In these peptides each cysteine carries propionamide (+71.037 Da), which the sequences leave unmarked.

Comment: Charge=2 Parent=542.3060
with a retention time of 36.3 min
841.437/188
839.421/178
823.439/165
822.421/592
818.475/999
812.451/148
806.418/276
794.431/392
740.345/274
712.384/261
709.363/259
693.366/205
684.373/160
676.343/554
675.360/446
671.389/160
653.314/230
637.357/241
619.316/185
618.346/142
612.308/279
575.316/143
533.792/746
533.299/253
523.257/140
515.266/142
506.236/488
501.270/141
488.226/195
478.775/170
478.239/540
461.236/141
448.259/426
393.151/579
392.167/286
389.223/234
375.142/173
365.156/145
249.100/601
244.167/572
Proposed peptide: QHGSILGFPK (prob. 99%)
Monoisotopic mass: 1082.5873 Da; Error: +9.4 ppm; Matched intensity: 58%; Bond coverage: 5 of 9; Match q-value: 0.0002; Measured neutral mass: 1082.597 Da; Specificity: one end was not made by the enzyme; Residues the ladder does not order: Q1-H2, G3-I5, P9-K10
Fragment assignments:
  244.167 y2
  448.259 y4
  818.475 y8
  523.257 b5
  693.366 b7
  249.100 b2-NH3
  392.167 b4-H2O
  393.151 b4-NH3
  506.236 b5-NH3
  618.346 b6-H2O
  619.316 b6-NH3
  675.360 b7-H2O
  676.343 b7-NH3
  822.421 b8-H2O
  533.299 p-H2O^2
  533.792 p-NH3^2

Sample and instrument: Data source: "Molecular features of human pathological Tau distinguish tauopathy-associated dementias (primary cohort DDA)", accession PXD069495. Taxon: Homo sapiens. Sample details: material: cerebral cortex; clinical group: Alzheimer disease; extract: sarkosyl-insoluble fraction. The protease used was trypsin. Instrument = timsTOF Pro.